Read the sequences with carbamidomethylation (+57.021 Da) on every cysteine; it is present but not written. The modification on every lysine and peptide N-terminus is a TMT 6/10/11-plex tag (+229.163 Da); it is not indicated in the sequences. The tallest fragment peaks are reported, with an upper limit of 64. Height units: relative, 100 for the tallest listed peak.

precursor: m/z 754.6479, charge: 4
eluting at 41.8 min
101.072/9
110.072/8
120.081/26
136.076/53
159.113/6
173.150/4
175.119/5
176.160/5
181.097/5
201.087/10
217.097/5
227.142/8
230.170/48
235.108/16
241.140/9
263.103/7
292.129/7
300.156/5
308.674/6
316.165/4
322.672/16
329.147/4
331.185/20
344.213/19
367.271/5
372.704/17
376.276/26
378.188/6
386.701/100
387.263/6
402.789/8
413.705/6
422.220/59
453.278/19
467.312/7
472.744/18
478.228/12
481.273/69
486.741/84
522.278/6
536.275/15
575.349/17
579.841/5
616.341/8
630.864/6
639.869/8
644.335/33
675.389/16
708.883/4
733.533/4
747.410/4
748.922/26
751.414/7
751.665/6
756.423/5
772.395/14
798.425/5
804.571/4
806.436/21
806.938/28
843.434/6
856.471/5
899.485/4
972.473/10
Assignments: {"376.276": "y1 +K", "733.533": "y2 +K", "367.271": "y2 2+", "804.571": "y3 +A", "402.789": "y3 2+", "467.312": "y4 2+ +E", "575.349": "y6 2+ +SE", "639.869": "y7 2+ +E", "675.389": "y8 2+ +A", "748.922": "y9 2+ +F", "806.436": "y10 2+ +N[+0.9840]", "899.485": "y12 2+ +SV", "344.213": "b1 +N", "481.273": "b2 +H", "241.140": "b2 2+", "644.335": "b3 +Y", "322.672": "b3 2+", "772.395": "b4 +Q", "386.701": "b4 2+", "843.434": "b5 +A", "422.220": "b5 2+", "972.473": "b6 +E", "486.741": "b6 2+", "536.275": "b7 2+ +V", "630.864": "y7-H2O 2+", "378.188": "b4-NH3 2+", "413.705": "b5-NH3 2+", "478.228": "b6-NH3 2+", "453.278": "a2", "616.341": "a3", "201.087": "int. AE", "217.097": "int. FS-H2O", "235.108": "int. FS", "263.103": "int. N[+0.9840]F", "292.129": "int. YQ", "300.156": "int. AEV", "329.147": "int. QAE", "101.072": "immonium Q", "110.072": "immonium H", "120.081": "immonium F", "136.076": "immonium Y", "230.170": "cleaved tag", "806.938": "y10 2+ isotope"}
Candidate sequences: {"NHYQAEVFSVN[+0.9840]FAESEEAKK": 0.99}
Modified residues: deamidation on N11; Share of listed intensity explained: 85%; Cleavages seen: 17 of 19; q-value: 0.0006

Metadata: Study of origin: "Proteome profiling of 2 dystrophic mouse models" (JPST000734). The sample was taken from Mus musculus. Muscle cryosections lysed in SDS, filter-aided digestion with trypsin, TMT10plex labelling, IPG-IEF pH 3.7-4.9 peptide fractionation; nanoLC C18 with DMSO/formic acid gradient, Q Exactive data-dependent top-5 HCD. Sample conditions: strain: C57BL/6 background; material: tibialis anterior muscle; health: mixed: healthy and Duchenne muscular dystrophy models; time: 80 weeks of age; multiplexed genotypes: wild type, mdx, mdx52 (3 mice each); fraction: IEF fraction 59. Proteins were subjected to digestion with trypsin. Mass spectrometer Q Exactive, fragmentation HCD.